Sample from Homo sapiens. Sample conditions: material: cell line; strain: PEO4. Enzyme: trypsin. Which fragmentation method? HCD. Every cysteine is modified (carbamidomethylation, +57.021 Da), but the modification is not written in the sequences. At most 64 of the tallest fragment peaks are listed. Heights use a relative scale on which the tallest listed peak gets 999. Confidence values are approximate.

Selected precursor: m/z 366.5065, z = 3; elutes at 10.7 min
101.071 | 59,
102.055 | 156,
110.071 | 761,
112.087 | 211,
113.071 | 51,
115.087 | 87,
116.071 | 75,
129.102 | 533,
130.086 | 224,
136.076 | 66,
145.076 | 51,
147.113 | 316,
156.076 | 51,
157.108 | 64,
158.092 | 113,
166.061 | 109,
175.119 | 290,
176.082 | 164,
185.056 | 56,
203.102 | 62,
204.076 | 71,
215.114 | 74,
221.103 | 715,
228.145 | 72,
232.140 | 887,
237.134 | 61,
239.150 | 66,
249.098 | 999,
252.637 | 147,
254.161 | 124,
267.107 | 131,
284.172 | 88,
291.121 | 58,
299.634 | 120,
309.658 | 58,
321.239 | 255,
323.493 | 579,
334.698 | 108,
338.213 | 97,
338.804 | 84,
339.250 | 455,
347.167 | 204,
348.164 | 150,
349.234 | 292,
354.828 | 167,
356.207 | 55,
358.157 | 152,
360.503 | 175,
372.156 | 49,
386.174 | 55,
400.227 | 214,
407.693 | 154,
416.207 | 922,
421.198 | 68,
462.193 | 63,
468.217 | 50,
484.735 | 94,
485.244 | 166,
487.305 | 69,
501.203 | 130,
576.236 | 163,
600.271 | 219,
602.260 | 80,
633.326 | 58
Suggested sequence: EHVRNDDGR (almost certain, 99%)
Mods: none
Theoretical neutral mass: 1096.5010 Da
Share of listed intensity explained: 55%
Bond coverage: 7 of 8
Protein match: C-Jun-amino-terminal kinase-interacting protein 3 (MAPK8IP3, Q9UPT6)
Measured neutral mass: 1096.498 Da
Assignments:
mz,ion
175.119,y(1)
232.140,y(2)
347.167,y(3)
462.193,y(4)
576.236,y(5)
416.207,y(7)^2
484.735,y(8)^2
323.493,y(8)^3
267.107,b(2)
157.108,y(1)-H2O
158.092,y(1)-NH3
215.114,y(2)-NH3
358.157,y(6)-NH3^2
407.693,y(7)-NH3^2
249.098,b(2)-H2O
348.164,b(3)-H2O
252.637,b(4)-H2O^2
309.658,b(5)-H2O^2
102.055,a(1)
360.503,p-H2O^3
237.134,int. HV
485.244,int. VRND
501.203,int. RNDD
110.071,imm. H
112.087,imm. R-NH3